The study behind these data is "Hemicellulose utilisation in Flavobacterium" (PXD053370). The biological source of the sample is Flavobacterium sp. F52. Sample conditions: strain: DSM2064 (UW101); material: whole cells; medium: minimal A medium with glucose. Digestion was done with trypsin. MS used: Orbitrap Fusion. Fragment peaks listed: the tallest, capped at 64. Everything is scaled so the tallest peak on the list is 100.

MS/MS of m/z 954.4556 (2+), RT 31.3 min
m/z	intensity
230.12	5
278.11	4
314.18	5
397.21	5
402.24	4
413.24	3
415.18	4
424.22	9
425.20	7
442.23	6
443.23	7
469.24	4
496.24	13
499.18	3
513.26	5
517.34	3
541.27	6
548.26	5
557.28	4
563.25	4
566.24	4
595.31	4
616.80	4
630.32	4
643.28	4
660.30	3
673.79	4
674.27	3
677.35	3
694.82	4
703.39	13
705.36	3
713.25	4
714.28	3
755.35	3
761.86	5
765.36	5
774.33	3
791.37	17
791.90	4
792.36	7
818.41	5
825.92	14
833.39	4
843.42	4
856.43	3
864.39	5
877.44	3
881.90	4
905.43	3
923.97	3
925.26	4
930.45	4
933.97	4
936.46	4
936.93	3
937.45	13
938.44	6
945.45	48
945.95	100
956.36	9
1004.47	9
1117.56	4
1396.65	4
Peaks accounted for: 703.39 = y5, 818.41 = y6 +D, 1004.47 = y8 +GE, 1117.56 = y9 +L, 616.80 = y10(2+) +D, 825.92 = y14(2+), 442.23 = b4, 513.26 = b5 +A, 791.37 = b7 +YD, 424.22 = b4-H2O, 425.20 = b4-NH3, 496.24 = b5-NH3, 774.33 = b7-NH3, 230.12 = a2, 945.45 = p-H2O(2+), 945.95 = p-NH3(2+), 557.28 = int. WNQK
Call: QEALAYDLGEDWNQKK, probability 99%
PTMs: none
Molecular formula: C84H126N22O29
Mass error: -5.0 ppm
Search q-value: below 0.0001
Precursor neutral mass: 1906.897 Da